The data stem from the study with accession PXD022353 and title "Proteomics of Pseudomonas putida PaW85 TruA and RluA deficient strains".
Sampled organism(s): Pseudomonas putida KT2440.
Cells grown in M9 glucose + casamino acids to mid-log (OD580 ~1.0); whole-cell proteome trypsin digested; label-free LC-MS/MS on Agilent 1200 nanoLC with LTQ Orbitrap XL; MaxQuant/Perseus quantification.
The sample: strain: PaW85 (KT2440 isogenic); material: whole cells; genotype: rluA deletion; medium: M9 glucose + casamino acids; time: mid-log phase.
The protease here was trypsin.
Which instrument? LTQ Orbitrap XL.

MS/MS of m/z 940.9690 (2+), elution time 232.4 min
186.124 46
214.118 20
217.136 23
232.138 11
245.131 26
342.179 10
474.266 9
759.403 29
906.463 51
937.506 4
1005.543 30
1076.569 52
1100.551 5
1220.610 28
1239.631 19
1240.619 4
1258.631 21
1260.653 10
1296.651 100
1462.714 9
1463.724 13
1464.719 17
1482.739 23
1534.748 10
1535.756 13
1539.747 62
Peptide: NVQGWGYAVFGEVIEGR, probability 99%
Explained intensity: 74%; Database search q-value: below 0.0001; Protein: Peptidyl-prolyl cis-trans isomerase (ppiB, Q88IU6); Position in protein: 116-132; Species: Pseudomonas putida; Neutral mass: 1879.923 Da; Residues the ladder does not order: N1-V2, G11-V13, I14-E15, G16-R17
Fragment annotation: y2 (232.138); y4 (474.266); y7 (759.403); y8 (906.463); y9 (1005.543); y10 (1076.569); y11 (1239.631); y12 (1296.651); y13 (1482.739); y14 (1539.747); b2 (214.118); b3 (342.179); y13-H2O (1464.719); a2 (186.124)